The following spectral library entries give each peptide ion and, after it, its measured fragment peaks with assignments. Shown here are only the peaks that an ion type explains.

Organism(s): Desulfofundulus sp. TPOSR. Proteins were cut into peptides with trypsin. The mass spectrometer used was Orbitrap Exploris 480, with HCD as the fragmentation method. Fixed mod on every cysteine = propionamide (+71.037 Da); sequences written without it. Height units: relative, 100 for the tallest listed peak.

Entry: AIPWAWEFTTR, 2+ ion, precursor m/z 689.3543
120.081 3 immonium F
157.134 21 a_2+
159.093 5 immonium W
175.120 4 y_1+
185.129 7 b_2+
256.145 33 internal PW-CO
276.168 2 y_2+
282.181 2 b_3+
284.140 43 internal PW
355.178 19 internal PWA
377.217 2 y_3+
524.285 14 y_4+
541.261 2 internal PWAW
548.766 2 y_8++
549.265 3 y_8++ 13C
588.289 2 y_9-H2O++
588.789 2 y_9-H2O++ 13C
597.292 57 y_9++
653.326 18 y_5+
670.299 3 internal PWAWE
839.407 50 y_6+
910.445 100 y_7+
1096.526 40 y_8+
1193.581 33 y_9+
How sure: almost certain

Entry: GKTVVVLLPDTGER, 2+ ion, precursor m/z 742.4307
173.131 10 internal TV-CO
175.120 41 y_1+
186.126 37 b_2+
201.126 9 internal TV
287.175 13 b_3+
386.243 17 b_4+
462.235 25 y_4+
467.300 14 b_5-H2O+
485.311 27 b_5+
584.375 18 b_6+
674.315 76 y_6+
787.399 45 y_7+
810.535 10 b_8+
900.483 57 y_8+
999.553 100 y_9+
1098.618 69 y_10+
1197.682 23 y_11+
1298.721 19 y_12+
How sure: almost certain